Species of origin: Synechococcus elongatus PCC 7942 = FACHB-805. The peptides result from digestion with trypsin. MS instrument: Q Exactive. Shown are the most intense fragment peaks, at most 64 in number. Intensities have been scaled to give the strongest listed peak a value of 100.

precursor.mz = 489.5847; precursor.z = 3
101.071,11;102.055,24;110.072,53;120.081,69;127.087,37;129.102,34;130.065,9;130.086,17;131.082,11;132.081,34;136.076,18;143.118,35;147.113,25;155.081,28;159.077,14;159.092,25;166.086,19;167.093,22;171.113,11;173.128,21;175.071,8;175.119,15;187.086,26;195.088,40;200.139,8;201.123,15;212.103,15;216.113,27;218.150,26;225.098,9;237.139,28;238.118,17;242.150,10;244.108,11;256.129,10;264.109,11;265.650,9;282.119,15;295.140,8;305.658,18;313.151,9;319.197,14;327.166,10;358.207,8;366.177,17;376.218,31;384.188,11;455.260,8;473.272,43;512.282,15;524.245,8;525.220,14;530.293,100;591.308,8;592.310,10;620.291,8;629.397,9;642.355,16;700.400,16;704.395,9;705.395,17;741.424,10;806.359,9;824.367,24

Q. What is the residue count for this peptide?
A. Length: 15 residues.

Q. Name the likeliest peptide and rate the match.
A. GWGHSIEGIGPGTAK
Confidence: almost certain
Also possible: none

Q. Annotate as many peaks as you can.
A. 147.11 [y1], 218.15 [y2], 319.20 [y3], 376.22 [y4], 473.27 [y5], 237.14 [y5^2], 530.29 [y6], 265.65 [y6^2], 700.40 [y8], 244.11 [b2], 525.22 [b5], 824.37 [b8], 129.10 [y1-H2O], 130.09 [y1-NH3], 200.14 [y2-H2O], 201.12 [y2-NH3], 358.21 [y4-H2O], 455.26 [y5-H2O], 512.28 [y6-H2O], 620.29 [b6-H2O], 806.36 [b8-H2O], 216.11 [a2], 127.09 [int(GP-CO)], 131.08 [int(GT-CO)], 143.12 [int(GI-CO)], 155.08 [int(GP)], 159.08 [int(GT)], 167.09 [int(GH-CO)], 171.11 [int(GI)], 195.09 [int(GH)], 212.10 [int(GPG)], 225.10 [int(HS)], 238.12 [int(PGT-H2O)], 256.13 [int(PGT)], 264.11 [int(GHS-H2O)], 282.12 [int(GHS)], 313.15 [int(GPGT)], 327.17 [int(PGTA)], 102.06 [imm(E)], 110.07 [imm(H)], 159.09 [imm(W)]